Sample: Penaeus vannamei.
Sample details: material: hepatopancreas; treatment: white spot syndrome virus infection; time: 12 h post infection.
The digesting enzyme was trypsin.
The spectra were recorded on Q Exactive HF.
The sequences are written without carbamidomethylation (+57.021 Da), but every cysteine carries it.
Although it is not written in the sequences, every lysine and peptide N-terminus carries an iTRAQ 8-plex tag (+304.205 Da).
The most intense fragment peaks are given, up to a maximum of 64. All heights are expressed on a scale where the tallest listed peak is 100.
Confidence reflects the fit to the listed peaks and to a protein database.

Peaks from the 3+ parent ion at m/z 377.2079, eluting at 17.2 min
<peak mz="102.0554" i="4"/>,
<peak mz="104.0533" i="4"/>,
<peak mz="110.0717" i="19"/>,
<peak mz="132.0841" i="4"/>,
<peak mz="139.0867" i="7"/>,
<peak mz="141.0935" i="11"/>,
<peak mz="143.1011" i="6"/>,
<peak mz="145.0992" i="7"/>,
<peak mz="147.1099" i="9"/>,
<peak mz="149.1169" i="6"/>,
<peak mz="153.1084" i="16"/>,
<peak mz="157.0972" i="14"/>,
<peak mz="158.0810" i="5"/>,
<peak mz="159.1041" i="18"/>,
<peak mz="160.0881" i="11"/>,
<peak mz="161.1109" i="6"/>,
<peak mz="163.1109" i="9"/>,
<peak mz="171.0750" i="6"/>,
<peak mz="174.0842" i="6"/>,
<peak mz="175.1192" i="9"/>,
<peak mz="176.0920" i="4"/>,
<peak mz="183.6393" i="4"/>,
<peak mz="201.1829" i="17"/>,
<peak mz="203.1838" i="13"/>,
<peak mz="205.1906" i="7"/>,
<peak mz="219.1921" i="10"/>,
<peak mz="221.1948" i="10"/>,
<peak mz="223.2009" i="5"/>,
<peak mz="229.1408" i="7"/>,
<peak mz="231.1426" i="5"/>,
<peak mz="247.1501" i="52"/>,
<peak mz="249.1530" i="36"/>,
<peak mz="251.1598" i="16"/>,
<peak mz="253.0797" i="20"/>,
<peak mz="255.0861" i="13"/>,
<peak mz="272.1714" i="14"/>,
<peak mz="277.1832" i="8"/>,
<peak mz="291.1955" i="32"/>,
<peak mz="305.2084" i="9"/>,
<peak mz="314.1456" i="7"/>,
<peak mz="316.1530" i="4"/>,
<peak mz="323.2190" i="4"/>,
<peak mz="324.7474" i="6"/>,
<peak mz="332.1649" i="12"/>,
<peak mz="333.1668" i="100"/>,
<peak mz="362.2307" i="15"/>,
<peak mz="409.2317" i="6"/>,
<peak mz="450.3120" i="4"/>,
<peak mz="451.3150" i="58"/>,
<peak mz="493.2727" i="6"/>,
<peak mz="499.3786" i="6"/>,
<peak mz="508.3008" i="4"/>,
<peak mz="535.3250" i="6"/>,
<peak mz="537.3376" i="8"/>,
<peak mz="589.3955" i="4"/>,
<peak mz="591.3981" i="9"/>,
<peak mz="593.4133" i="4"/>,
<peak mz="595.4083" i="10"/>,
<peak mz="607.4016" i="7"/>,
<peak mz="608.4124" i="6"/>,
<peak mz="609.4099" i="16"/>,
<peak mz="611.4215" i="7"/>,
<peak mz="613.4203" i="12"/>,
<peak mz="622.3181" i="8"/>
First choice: GMEVHPR
Conf.: probable, 90%
Modifications: only the fixed ones
Elemental formula: C41[13C]7H80N15[15N]O13S
Explained intensity: 11%
Source protein: 7-dehydrocholesterol reductase (C7M84_019220, A0A3R7MIZ1)
Residues: 45-51
Organism: Penaeus vannamei
Order not shown by the fragments: none
Fragment matches: 110.0717 -> immonium H | 362.2307 -> b(1) | 272.1714 -> y(2) | 175.1192 -> y(1) | 622.3181 -> b(3) | 409.2317 -> y(3) | 493.2727 -> b(2) | 102.0554 -> immonium E | 508.3008 -> y(4) | 104.0533 -> immonium M